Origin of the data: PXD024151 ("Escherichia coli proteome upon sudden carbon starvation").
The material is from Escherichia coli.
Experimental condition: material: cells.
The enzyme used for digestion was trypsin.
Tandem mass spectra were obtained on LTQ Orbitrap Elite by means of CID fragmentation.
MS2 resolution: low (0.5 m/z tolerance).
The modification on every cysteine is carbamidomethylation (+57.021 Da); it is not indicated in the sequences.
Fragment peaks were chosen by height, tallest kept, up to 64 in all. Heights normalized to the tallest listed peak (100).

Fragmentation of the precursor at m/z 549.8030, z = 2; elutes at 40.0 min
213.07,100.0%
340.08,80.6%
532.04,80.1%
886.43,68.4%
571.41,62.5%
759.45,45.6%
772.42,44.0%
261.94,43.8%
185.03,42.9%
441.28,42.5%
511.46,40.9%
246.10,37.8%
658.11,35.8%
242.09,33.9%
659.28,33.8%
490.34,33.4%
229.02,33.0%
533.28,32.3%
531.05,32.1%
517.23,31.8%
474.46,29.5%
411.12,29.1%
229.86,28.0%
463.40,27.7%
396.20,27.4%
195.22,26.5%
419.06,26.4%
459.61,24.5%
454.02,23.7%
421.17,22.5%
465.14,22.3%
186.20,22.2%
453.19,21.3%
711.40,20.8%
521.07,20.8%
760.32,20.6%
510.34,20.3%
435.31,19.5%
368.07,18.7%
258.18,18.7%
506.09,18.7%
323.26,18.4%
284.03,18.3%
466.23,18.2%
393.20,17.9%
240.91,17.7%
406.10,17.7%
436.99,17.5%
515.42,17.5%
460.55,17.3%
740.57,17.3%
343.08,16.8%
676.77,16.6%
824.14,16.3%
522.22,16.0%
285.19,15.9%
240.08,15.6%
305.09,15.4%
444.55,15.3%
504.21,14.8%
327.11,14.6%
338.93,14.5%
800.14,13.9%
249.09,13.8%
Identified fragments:
ion	m/z
y2	246.10
y4	474.46
y5	571.41
y6	658.11
y7	772.42
y8	886.43
b2	213.07
b3	327.11
b4	441.28
b7	740.57
b2-H2O	195.22
b5-H2O	510.34
a2	185.03
Peptide: VLNNSPDIAR
Match probability: 99%
Competing matches: none
PTMs: none
Matched intensity: 30%
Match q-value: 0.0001
Precursor neutral mass: 1097.591 Da